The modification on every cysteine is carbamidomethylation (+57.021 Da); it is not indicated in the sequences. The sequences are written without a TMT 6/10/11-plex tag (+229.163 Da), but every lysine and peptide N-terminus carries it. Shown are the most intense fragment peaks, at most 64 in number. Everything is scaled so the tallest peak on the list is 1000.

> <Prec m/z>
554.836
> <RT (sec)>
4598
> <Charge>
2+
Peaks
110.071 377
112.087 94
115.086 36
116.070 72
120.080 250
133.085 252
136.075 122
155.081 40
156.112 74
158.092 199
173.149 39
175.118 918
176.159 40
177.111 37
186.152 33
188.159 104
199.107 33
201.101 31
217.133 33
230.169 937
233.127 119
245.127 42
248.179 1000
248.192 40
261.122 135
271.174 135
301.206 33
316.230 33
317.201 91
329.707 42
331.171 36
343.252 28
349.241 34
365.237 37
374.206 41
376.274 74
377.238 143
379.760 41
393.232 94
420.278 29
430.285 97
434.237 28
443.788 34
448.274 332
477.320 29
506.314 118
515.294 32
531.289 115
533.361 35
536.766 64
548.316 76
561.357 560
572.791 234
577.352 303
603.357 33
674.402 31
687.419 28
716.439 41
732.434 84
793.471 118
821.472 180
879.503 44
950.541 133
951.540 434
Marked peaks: y1 +R 175.118, y5 603.357, y6 +L 716.439, b1 +Y 393.232, b2 +L 506.314, b3 +A 577.352, b4 +P 674.402, b5 +F 821.472, y1-17 158.092, y2-17 271.174, y4-17 515.294, a1 365.237, a5 793.471, Imm-R-17 112.087, Imm-F 120.080, Imm-Y 136.075, cleaved tag 230.169
Putative IDs:
  YLAPFLR, 95%
Chemical formula: C52[13C]4H86N11[15N]O11
Bond coverage: 6 of 6
Neutral mass: 1107.657 Da

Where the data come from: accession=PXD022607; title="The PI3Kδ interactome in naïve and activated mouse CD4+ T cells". Origin (species): Mus musculus. Recorded for this sample: material: CD4+ T cell blasts; extract: streptavidin affinity purification; mixed: p110δ-AviTag vs control pull-down, unstimulated vs TCR-stimulated. The enzyme used for digestion was trypsin. The mass spectrometer used was Q Exactive Plus, with HCD as the fragmentation method.